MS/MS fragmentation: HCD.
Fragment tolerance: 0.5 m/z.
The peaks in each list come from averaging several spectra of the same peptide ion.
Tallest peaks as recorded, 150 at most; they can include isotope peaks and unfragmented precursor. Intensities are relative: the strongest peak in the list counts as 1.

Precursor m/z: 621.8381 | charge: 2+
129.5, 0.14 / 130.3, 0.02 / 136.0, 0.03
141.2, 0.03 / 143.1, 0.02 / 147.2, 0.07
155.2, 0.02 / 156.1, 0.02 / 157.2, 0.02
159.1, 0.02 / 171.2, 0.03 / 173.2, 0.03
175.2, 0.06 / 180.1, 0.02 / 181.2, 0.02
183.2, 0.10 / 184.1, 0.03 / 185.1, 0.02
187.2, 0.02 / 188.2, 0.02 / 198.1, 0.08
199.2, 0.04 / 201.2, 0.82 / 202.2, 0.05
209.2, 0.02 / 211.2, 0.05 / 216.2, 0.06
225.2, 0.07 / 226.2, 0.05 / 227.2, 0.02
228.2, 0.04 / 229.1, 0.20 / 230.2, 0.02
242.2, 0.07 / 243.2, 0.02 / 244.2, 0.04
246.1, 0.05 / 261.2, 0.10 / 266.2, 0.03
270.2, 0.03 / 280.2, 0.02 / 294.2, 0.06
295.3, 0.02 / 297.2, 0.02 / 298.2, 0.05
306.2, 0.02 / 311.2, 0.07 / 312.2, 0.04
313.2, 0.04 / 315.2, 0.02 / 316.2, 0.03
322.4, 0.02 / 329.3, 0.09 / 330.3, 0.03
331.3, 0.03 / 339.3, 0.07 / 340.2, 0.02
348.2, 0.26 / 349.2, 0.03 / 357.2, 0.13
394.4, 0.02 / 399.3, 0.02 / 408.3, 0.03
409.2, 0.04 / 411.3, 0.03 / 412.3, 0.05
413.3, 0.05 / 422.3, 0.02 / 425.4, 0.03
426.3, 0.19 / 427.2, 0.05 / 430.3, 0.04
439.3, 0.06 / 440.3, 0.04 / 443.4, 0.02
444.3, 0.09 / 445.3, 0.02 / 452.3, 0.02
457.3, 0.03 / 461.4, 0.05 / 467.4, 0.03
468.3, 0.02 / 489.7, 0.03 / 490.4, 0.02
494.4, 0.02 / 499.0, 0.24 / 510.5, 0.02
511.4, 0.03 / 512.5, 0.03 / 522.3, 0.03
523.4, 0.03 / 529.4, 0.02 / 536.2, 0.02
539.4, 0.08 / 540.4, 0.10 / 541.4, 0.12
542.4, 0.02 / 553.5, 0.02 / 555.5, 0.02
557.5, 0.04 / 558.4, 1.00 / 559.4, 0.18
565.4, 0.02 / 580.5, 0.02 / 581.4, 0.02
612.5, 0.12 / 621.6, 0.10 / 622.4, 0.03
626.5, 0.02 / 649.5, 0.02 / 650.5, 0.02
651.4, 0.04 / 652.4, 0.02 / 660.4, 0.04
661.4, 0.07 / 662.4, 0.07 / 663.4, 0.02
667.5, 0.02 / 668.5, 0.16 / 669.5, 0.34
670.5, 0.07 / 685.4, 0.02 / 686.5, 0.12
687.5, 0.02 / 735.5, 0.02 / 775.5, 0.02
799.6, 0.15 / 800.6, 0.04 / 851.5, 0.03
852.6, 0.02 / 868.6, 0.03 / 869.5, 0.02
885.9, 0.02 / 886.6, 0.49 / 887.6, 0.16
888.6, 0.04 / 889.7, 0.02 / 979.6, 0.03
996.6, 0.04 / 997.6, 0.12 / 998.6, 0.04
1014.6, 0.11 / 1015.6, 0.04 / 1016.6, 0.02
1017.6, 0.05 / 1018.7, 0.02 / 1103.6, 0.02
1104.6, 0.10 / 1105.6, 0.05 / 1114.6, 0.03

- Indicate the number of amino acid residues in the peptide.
  The peptide is 11 residues long.

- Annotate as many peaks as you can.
  m/z 147.2: y1 +K
m/z 261.2: y2 +N
m/z 348.2: y3 +S
m/z 461.4: y4 +L
m/z 558.4: y5 +P
m/z 686.5: y6 +Q
m/z 799.6: y7 +L
m/z 886.6: y8 +S
m/z 1014.6: y9 +Q
m/z 229.1: b2 +DL
m/z 357.2: b3 +Q
m/z 444.3: b4 +S
m/z 244.2: y2-NH3
m/z 331.3: y3-NH3
m/z 541.4: y5-NH3
m/z 669.5: y6-NH3
m/z 868.6: y8-H2O
m/z 996.6: y9-H2O
m/z 997.6: y9-NH3
m/z 499.0: y9-H2O++
m/z 211.2: b2-H2O
m/z 339.3: b3-H2O
m/z 426.3: b4-H2O
m/z 539.4: b5-H2O
m/z 201.2: a2
m/z 329.3: a3
m/z 540.4: b5-NH3 or y5-H2O
m/z 668.5: y6-H2O or b6-NH3
m/z 445.3: b4 M+1
m/z 542.4: y5-NH3 M+1
m/z 559.4: y5 M+1
m/z 670.5: y6-NH3 M+1
m/z 687.5: y6 M+1
m/z 800.6: y7 M+1
m/z 887.6: y8 M+1
m/z 998.6: y9-NH3 M+1
m/z 1015.6: y9 M+1

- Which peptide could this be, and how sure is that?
  #1 DLQSLQPLSNK (confidence 99%)